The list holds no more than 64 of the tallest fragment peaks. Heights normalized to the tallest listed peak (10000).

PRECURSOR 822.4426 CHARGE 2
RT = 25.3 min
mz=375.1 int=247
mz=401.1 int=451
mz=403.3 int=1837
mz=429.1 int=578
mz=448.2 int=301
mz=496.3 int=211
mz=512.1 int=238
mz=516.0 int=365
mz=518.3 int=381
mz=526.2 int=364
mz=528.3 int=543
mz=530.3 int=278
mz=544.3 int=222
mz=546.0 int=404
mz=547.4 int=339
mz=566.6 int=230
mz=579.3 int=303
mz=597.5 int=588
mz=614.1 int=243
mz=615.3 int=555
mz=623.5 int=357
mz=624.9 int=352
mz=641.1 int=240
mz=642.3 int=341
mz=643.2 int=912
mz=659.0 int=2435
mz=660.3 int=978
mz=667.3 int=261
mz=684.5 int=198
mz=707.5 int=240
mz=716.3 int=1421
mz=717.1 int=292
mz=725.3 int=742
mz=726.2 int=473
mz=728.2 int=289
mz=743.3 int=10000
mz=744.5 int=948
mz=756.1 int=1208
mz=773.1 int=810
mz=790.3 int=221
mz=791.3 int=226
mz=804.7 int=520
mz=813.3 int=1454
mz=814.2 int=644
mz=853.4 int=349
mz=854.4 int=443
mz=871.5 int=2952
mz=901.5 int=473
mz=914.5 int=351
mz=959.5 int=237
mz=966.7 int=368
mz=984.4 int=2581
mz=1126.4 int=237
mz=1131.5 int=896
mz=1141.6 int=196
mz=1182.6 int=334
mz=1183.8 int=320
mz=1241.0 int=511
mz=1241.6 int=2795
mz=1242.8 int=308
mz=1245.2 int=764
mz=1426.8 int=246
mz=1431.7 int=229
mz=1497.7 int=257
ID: VIDANFLKPQDGQAK
Certainty: 99%
Alternative assignments: none
Modified residues: none
Error: +1.7 ppm
Matched intensity: 70%
Bond coverage: 12 of 14
Observed mass: 1642.871 Da
Annotated peaks: y4 = 403.3, y5 = 518.3, y7 = 743.3, y8 = 871.5, y9 = 984.4, y10 = 1131.5, y11^2 = 623.5, y12^2 = 659.0, y13 = 1431.7, y13^2 = 716.3, y14^2 = 773.1, b6 = 660.3, b8 = 901.5, b11 = 1241.6, b13 = 1426.8, b14 = 1497.7, y7-H2O = 725.3, y8-H2O = 853.4, y8-NH3 = 854.4, b5-NH3 = 496.3, b6-H2O = 642.3, b6-NH3 = 643.2, precursor-H2O^2 = 813.3, y7 M+1 = 744.5, b11 M+1 = 1242.8

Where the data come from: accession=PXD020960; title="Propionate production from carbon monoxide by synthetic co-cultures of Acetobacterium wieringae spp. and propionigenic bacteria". Species listed for the study: Acetobacterium wieringae and Anaerotignum neopropionicum DSM 3847. Sample conditions: strain: Acetobacterium wieringae strain JM + Anaerotignum neopropionicum DSM 3847; material: cell pellet; treatment: carbon monoxide with 20 mM acetate; medium: basal medium with 1 mM formate, 0.1 g/L yeast extract, 20 mM acetate, CO/N2/CO2 (50:30:20) headspace; time: day 4; extract: SDS lysate, in-gel trypsin digest; fraction: gel slice 1. Proteolysis was carried out with trypsin. Measured on LTQ Orbitrap (CID). Fragment tolerance: 0.5 m/z.